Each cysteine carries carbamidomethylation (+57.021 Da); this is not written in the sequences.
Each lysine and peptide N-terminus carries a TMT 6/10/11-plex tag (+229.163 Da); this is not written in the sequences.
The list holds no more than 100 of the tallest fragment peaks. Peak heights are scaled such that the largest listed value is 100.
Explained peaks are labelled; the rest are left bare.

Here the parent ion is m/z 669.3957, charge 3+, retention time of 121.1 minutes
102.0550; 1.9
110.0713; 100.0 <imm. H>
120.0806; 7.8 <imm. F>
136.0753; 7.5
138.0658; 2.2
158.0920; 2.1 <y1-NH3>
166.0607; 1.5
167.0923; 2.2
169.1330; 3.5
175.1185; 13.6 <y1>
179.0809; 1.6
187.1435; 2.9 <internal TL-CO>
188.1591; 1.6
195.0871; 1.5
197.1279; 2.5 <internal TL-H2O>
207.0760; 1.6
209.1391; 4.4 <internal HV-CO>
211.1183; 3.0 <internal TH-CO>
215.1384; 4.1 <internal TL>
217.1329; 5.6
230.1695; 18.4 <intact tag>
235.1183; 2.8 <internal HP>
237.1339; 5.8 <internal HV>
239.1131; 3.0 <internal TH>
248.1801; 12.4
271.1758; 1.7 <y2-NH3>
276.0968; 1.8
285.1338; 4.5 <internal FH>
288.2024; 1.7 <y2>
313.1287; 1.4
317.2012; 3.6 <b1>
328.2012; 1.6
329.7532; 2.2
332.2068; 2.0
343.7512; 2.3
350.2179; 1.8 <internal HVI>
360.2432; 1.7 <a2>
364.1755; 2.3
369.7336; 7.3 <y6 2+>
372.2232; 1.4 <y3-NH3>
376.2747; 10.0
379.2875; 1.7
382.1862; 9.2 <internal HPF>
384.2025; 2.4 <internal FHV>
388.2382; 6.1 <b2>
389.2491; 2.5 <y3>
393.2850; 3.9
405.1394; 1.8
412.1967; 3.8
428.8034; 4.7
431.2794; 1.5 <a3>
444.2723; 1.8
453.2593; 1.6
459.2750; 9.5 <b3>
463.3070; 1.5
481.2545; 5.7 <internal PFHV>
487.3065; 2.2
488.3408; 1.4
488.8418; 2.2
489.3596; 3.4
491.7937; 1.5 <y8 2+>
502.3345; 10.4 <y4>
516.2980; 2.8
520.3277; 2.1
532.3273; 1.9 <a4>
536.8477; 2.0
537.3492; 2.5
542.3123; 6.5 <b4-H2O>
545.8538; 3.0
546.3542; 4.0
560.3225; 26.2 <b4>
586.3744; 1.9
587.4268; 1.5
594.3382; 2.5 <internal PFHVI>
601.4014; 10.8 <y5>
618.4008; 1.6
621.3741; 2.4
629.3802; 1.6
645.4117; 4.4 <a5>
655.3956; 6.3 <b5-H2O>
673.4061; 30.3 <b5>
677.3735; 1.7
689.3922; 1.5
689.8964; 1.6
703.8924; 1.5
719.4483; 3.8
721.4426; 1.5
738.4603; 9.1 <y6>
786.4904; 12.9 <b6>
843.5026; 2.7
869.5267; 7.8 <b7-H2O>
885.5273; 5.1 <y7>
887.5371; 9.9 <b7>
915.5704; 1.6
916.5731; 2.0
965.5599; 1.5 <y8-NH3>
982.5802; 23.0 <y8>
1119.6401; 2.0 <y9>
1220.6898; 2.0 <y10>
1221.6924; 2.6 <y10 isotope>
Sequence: SAATLITHPFHVITLR [very high, 99%]
Calculated monoisotopic mass: 2005.1676 Da; Precursor mass error: -1.1 ppm; Share of listed intensity explained: 74%; Bonds covered: 15 of 15; From protein: Mitochondrial carrier homolog 2 (Mtch2, Q791V5); Species: Mus musculus; Observed mass: 2005.165 Da

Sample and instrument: The origin of the sample is Mus musculus. Sample details: material: primary lung fibroblasts; tmt channels: control, hypoosmotic, hyperosmotic, low temperature, high temperature (duplicates) mixed in one run. Proteolysis was carried out with trypsin. MS instrument: Q Exactive | fragmentation: HCD.